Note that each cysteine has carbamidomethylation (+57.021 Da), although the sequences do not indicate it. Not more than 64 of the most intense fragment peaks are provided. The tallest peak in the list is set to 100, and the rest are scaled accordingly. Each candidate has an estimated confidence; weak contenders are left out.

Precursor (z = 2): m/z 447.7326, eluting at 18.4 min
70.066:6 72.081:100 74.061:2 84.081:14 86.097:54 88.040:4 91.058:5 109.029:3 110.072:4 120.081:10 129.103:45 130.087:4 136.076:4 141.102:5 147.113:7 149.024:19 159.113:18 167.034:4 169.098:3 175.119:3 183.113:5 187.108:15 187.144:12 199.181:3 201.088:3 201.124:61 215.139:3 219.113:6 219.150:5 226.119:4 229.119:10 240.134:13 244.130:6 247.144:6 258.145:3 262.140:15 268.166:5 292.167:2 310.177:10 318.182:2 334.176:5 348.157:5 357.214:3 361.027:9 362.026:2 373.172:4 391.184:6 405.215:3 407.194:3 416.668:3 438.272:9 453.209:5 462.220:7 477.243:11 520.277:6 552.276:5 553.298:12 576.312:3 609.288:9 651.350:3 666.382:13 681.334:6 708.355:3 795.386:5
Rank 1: VSVFAEKD
Certainty: secure, 99%
Calculated monoisotopic mass: 893.4494 Da | Precursor mass error: +1.3 ppm | Explained intensity: 37% | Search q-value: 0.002 | Protein: Glyceraldehyde-3-phosphate dehydrogenase (PF3D7_1462800, Q8IKK7) | Position in protein: 74-81 | Organism: Plasmodium falciparum | Termini: one end was not made by the enzyme | Residues whose order the peaks leave open: K7-D8
Assignments: 262.140 y_2+ | 391.184 y_3+ | 462.220 y_4+ | 609.288 y_5+ | 708.355 y_6+ | 795.386 y_7+ | 187.108 b_2+ | 244.130 y_2-H2O+ | 373.172 y_3-H2O+ | 169.098 b_2-H2O+ | 268.166 b_3-H2O+ | 159.113 a_2+ | 318.182 internal-VFA | 334.176 internal-SVF | 348.157 internal-FAE | 405.215 internal-SVFA | 72.081 immonium V | 84.081 immonium K-NH3 | 88.040 immonium D | 120.081 immonium F

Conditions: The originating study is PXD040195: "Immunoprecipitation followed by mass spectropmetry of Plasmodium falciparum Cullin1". This one is from Plasmodium falciparum 3D7. The peptides come from proteins digested with trypsin. Fragmentation by HCD; spectra measured on Q Exactive HF.